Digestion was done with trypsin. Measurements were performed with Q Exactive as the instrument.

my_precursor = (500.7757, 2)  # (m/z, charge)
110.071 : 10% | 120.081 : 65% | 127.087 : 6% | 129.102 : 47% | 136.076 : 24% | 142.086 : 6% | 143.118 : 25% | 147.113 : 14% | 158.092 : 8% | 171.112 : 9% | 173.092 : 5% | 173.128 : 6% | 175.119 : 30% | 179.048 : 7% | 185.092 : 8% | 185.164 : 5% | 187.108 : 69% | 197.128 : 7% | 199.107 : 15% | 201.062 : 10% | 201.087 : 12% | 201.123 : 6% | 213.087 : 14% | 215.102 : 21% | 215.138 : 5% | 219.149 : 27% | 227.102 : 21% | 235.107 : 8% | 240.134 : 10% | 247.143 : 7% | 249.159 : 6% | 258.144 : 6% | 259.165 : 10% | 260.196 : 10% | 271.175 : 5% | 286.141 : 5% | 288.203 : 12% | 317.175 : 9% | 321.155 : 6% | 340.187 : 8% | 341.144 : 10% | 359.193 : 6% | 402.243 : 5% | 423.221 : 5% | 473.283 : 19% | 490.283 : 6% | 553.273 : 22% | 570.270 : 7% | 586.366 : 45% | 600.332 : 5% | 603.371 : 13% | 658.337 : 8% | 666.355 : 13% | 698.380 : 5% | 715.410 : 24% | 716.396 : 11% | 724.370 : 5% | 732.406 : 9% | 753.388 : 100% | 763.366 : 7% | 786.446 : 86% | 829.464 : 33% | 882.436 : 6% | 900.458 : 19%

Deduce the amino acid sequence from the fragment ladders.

The precursor is at m/z 500.7757, its charge is 2+, and its neutral mass is 999.537 Da.

We read the y series from the C-terminus, starting from water plus a proton (19.018):
y1 175.119: +156.101 = R
y2 288.203: +113.084 = L/I
y3 402.243: +114.040 = N
y4 473.283: +71.040 = A
y5 586.366: +113.083 = L/I
y6 715.410: +129.044 = E
y7 786.446: +71.036 = A
MH+ minus the last y ion: 214.10 = a gap consistent with D + V

b ladder (N-terminus first), start = proton (1.007):
b2 215.102: +214.095 = a gap consistent with D + V
b3 286.141: +71.039 = A

Combined: [214.095 Da]AELANLR. These steps give only the mass of each gap. L is written for L/I.

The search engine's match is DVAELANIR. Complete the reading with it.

DV accounts for the 214.095 gap (calc. 214.095).
The whole peptide comes to 999.535 Da, against 999.537 measured.

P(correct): 99%
Matched peaks: 175.119 -> y_1, 288.203 -> y_2, 402.243 -> y_3, 473.283 -> y_4, 586.366 -> y_5, 715.410 -> y_6, 786.446 -> y_7, 215.102 -> b_2, 286.141 -> b_3, 158.092 -> y_1-NH3, 271.175 -> y_2-NH3, 698.380 -> y_6-NH3, 187.108 -> a_2, 258.144 -> a_3